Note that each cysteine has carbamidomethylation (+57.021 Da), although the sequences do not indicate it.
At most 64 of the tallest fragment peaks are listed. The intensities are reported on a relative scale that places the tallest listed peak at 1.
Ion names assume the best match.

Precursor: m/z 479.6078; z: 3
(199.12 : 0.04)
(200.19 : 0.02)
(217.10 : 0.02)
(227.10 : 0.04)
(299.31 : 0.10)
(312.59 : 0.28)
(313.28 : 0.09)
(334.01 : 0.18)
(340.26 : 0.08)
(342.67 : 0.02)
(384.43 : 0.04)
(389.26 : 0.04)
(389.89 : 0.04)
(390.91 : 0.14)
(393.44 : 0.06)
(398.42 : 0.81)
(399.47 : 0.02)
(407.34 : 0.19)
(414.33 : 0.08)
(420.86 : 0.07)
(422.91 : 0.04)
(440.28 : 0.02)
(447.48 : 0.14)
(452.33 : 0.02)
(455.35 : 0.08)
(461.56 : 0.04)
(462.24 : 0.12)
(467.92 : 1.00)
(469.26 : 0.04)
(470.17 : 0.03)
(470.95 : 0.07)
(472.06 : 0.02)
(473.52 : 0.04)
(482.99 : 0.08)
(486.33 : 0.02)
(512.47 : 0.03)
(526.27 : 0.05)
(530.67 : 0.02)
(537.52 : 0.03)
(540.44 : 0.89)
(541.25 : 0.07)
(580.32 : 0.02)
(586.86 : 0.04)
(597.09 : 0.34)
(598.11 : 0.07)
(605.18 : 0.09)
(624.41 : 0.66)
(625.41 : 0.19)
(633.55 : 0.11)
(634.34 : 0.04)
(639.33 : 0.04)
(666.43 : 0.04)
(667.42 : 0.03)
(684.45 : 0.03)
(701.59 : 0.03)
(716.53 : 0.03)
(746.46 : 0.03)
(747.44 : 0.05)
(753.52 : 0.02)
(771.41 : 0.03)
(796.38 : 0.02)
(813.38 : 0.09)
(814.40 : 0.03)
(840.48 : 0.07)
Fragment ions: 414.33 (y4), 624.41 (y6), 312.59 (y6++), 753.52 (y7), 840.48 (y8), 420.86 (y8++), 469.26 (b4), 684.45 (b6), 342.67 (b6++), 813.38 (b7), 407.34 (b7++), 398.42 (b7-H2O++), 299.31 (b5++ or y3-H2O), 625.41 (y6 isotope), 814.40 (b7 isotope)
Likeliest peptide: QLNIQSEPIPLGK
How sure: 0.99
Competing matches: n/a
Formula: C64H109N17O20 | Error: -1.3 ppm | Intensity explained: 37% | Cleavages seen: 5 of 12 | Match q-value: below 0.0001 | Neutral mass: 1435.802 Da

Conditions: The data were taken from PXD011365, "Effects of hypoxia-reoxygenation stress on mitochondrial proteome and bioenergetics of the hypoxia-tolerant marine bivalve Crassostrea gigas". The sample was prepared from Magallana gigas. The sample: material: gill mitochondria; extract: phosphoprotein-enriched mitochondrial proteins. Enzyme used for proteolysis: trypsin. Fragment tolerance: 0.5 m/z.